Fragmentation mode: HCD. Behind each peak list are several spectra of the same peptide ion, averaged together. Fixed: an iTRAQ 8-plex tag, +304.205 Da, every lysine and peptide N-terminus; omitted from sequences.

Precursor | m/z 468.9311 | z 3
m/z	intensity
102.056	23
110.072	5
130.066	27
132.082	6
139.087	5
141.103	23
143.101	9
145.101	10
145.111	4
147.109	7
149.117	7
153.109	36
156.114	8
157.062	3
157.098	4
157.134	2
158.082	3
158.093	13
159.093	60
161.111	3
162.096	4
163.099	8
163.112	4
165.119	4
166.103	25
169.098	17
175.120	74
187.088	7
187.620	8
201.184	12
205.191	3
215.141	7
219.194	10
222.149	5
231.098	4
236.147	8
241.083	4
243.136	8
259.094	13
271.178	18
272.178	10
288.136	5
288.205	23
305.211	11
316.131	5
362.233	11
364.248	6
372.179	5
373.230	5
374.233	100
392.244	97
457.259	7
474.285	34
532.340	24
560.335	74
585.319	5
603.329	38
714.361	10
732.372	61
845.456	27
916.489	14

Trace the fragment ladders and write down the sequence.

Precursor record: m/z 468.9311 | charge 3+ | neutral mass 1403.771 Da.

y series, read from the C-terminus, starting from water plus a proton (19.018):
y1 175.120: +156.102 = R
y2 288.205: +113.085 = L/I
y3 474.285: +186.080 = W
y4 603.329: +129.044 = E
y5 732.372: +129.043 = E
y6 845.456: +113.084 = L/I
y7 916.489: +71.033 = A
Delta (MH+ - last y): 488.29 = maybe P + S, after taking off the terminal +304.21; order not shown

b series (read from the N-terminus; start 1.007, a proton):
b1 392.244: +391.237 = S with the terminal +304.21
b3 560.335: +168.091 = maybe A + P; order not shown

From b 392.244, y 916.489 and the neutral mass: 97.05 = P

The peptide comes out as SPAIEEWLR, calculated mass 1403.772 Da. Caveat: nothing in these steps tells L from I.

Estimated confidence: firm, 99%
Fragment ions:
175.12 y1
288.21 y2
474.29 y3
603.33 y4
732.37 y5
845.46 y6
916.49 y7
392.24 b1
560.34 b3
158.09 y1-NH3
271.18 y2-NH3
457.26 y3-NH3
585.32 y4-H2O
714.36 y5-H2O
364.25 a1
532.34 a3
141.10 int. PA-CO
169.10 int. PA
215.14 int. IE-CO
231.10 int. EE-CO
241.08 int. EE-H2O
243.14 int. IE
259.09 int. EE
288.14 int. EW-CO
316.13 int. EW
372.18 int. IEE
102.06 imm(E)
159.09 imm(W)
305.21 whole tag